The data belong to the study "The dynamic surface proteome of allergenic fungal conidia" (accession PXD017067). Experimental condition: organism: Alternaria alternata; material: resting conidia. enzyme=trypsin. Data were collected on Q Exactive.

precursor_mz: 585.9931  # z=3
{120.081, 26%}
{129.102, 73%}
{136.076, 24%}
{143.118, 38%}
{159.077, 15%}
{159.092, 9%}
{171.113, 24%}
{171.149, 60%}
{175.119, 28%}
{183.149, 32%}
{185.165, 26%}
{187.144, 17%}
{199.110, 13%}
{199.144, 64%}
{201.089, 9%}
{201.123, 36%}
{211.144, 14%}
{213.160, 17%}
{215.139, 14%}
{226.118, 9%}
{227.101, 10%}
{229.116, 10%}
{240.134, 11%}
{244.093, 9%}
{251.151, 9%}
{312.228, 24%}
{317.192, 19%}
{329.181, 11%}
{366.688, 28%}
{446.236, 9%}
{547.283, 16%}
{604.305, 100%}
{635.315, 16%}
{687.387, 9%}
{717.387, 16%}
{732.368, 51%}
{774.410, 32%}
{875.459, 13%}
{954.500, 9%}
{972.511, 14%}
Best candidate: VVIVTGASGPTGIGTEAAR - high
Modified residues: none
Molecular formula: C75H130N22O26
Explained intensity: 60%
Cleavages seen: 11 of 18
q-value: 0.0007
Observed mass: 1754.957 Da
Residues the ladder does not order: V4-G9
Labelled peaks:
175.119 y1
317.192 y3
446.236 y4
547.283 y5
604.305 y6
717.387 y7
774.410 y8
875.459 y9
972.511 y10
199.144 b2
312.228 b3
954.500 y10-H2O
171.149 a2
143.118 int GI-CO
159.077 int TG
171.113 int GI
185.165 int VI-CO
201.089 int EA
201.123 int VT
213.160 int VI
329.181 int VTGA